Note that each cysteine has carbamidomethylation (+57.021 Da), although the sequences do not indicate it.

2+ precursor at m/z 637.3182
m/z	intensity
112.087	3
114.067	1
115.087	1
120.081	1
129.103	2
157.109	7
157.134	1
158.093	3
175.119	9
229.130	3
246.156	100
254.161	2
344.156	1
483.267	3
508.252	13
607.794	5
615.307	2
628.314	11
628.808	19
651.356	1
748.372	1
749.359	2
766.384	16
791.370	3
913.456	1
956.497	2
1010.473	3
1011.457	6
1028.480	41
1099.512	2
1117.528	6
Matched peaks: immonium R-NH3 = 112.087; immonium F = 120.081; y1-H2O = 157.109; y1-NH3 = 158.093; y1 = 175.119; y2-NH3 = 229.130; y2 = 246.156; b2 = 254.161; y3-NH3 = 344.156; b4 = 483.267; y4 = 508.252; precursor-H2O++ = 628.314; precursor-NH3++ = 628.808; b6 = 651.356; b7-H2O = 748.372; b7-NH3 = 749.359; b7 = 766.384; y7 = 791.370; b8 = 913.456; b9-H2O = 1010.473; b9-NH3 = 1011.457; b9 = 1028.480; b10 = 1099.512; y10 = 1117.528
Rank 1: RPTQPADFDAR, probability 99%
Modified residues: none; Formula: C54H84N18O18; Calculated mass: 1272.6211 Da; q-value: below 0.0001; Measured neutral mass: 1272.622 Da; Order not shown by the fragments: T3-Q4, P5-A6

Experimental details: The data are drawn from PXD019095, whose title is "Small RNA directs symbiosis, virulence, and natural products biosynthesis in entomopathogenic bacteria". The sample under study is from Photorhabdus laumondii. Peptides were generated by digestion with trypsin. Note that the instrument was Q Exactive.